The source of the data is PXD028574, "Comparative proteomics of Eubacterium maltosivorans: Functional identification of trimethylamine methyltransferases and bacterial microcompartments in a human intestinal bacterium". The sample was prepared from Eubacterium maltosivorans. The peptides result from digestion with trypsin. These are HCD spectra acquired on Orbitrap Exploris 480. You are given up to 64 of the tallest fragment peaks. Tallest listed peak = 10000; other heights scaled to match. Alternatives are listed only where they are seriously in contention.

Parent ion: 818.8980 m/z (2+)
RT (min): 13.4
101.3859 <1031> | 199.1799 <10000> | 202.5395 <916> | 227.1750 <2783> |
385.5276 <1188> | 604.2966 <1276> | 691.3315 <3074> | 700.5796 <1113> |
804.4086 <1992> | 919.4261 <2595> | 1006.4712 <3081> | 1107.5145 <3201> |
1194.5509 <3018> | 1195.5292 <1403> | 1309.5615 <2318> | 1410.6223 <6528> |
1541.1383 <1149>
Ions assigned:
ion	m/z
y5	604.30
y6	691.33
y7	804.41
y8	919.43
y9	1006.47
y10	1107.51
y11	1194.55
y12	1309.56
y13	1410.62
b2	227.18
a2	199.18
Assignment: IITDSTSDISQEEAK 99%
Calculated mass: 1635.7839 Da
Share of listed intensity explained: 85%
Bonds covered: 9 of 14
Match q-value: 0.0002
Taxon: Eubacterium maltosivorans
Neutral mass: 1635.781 Da
Stretches of unproven order: Q11-K15